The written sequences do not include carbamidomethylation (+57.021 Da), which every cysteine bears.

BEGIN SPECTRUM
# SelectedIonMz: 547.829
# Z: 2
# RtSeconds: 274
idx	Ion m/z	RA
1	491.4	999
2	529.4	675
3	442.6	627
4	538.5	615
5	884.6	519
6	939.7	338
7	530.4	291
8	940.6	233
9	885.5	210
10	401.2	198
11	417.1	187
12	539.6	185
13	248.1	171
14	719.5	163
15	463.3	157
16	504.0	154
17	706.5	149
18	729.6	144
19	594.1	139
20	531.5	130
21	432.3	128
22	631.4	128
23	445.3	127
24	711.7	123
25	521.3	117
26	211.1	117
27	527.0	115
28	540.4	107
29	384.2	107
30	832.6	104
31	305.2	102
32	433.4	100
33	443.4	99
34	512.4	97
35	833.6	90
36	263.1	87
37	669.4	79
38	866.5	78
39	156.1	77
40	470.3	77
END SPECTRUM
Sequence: IPPPLVHGKH
Match confidence: strong
Chemical formula: C52H83N15O11; Bonds covered: 3 of 9; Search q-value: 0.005; Organism: Rattus norvegicus; Measured neutral mass: 1093.643 Da
Ions assigned: 156.1 y1 | 211.1 b2 | 442.6 y8^2+ | 470.3 b9^2+ | 491.4 y9^2+ | 538.5 precursor-18^2+ | 866.5 y8-18 | 884.6 y8 | 885.5 y8 13C | 939.7 b9 | 940.6 b9 13C

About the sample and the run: The specimen is from Rattus norvegicus. The sample: strain: Brown Norway; material: retina; health: ocular hypertension; treatment: hypertonic saline episcleral vein injection; time: 3 weeks after ocular hypertension. Enzyme used for proteolysis: trypsin. Which instrument? LTQ Orbitrap Velos. Low-resolution MS/MS; allow 0.5 m/z on fragment masses.